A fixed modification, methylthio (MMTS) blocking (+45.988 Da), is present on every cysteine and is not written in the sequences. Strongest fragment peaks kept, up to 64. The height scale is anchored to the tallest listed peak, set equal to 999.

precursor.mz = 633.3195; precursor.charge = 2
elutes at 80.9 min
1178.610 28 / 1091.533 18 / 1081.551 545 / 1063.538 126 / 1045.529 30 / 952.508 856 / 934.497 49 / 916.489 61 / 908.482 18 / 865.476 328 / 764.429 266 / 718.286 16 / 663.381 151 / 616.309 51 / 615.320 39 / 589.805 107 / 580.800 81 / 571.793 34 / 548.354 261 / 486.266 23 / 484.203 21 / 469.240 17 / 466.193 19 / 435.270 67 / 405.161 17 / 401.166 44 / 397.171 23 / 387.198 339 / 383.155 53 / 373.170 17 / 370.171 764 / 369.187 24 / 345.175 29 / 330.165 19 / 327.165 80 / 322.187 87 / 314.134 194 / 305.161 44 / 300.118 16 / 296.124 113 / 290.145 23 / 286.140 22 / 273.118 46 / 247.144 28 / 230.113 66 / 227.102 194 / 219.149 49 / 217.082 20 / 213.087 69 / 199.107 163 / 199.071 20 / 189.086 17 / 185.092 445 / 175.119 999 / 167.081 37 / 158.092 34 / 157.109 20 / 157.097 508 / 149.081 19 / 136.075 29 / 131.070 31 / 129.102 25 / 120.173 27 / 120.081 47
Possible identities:
* SPESTTDLLFR	0.99
Modified residues: none
Monoisotopic mass: 1264.6299 Da
Precursor error: -4.3 ppm
Measured neutral mass: 1264.624 Da
Explained peaks:
imm(F) 120.081
a2+ 157.097
y1-H2O+ 157.109
y1-NH3+ 158.092
b2-H2O+ 167.081
y1+ 175.119
b2+ 185.092
internal ST 189.086
internal ES-H2O 199.071
internal PE-CO 199.107
internal ES 217.082
internal PE 227.102
a3+ 286.140
b3-H2O+ 296.124
y2-NH3+ 305.161
b3+ 314.134
y2+ 322.187
internal TDL 330.165
a4+ 373.170
b4-H2O+ 383.155
b4+ 401.166
internal STTD 405.161
y3+ 435.270
b5-H2O+ 484.203
y4+ 548.354
y10-H2O++ 580.800
y10++ 589.805
y5+ 663.381
b7+ 718.286
y6+ 764.429
y7+ 865.476
y8-H2O+ 934.497
y8+ 952.508
y9-H2O+ 1063.538
y9+ 1081.551
b10+ 1091.533
y10+ 1178.610

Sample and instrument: Material from Marchantia polymorpha was analysed. The protease here was trypsin. Run on Orbitrap Exploris 480, fragmented with HCD.